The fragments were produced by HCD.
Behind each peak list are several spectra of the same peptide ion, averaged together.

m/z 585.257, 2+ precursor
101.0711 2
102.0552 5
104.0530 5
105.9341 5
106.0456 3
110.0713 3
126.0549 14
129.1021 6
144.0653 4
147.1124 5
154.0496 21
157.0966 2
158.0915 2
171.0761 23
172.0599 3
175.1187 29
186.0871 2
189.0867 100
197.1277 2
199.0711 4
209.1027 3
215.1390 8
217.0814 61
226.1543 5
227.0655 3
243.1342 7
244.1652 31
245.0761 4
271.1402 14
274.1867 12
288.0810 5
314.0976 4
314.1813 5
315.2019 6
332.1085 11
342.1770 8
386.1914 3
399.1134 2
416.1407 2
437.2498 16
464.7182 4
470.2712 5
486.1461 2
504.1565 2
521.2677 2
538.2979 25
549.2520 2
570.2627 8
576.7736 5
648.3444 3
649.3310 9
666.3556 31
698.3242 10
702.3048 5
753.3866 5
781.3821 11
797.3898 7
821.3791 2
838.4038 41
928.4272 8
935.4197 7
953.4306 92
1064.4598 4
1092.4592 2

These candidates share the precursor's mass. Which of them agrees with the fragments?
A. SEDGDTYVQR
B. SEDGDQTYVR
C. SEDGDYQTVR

Answer: B

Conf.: 0.99
Assignments: 189.09 [a2]; 953.43 [y8]; 217.08 [b2]; 838.40 [y7]; 666.36 [y5]; 175.12 [y1]; 538.30 [y4]; 437.25 [y3]; 274.19 [y2]; 781.38 [y6]; 332.11 [b3]; 649.33 [y5-NH3]; 935.42 [y8-H2O]; 102.06 [imm. E]; 288.08 [internal DGD]; 1064.46 [y9-H2O]; 314.10 [b3-H2O]; 245.08 [internal ED]; 199.07 [b2-H2O]; 227.07 [internal ED-H2O]; 648.34 [y5-H2O]; 521.27 [y4-NH3]; 504.16 [b5]; 416.14 [internal DGDQ]; 158.09 [y1-NH3]; 486.15 [b5-H2O]; 821.38 [y7-NH3]; 101.07 [imm. Q]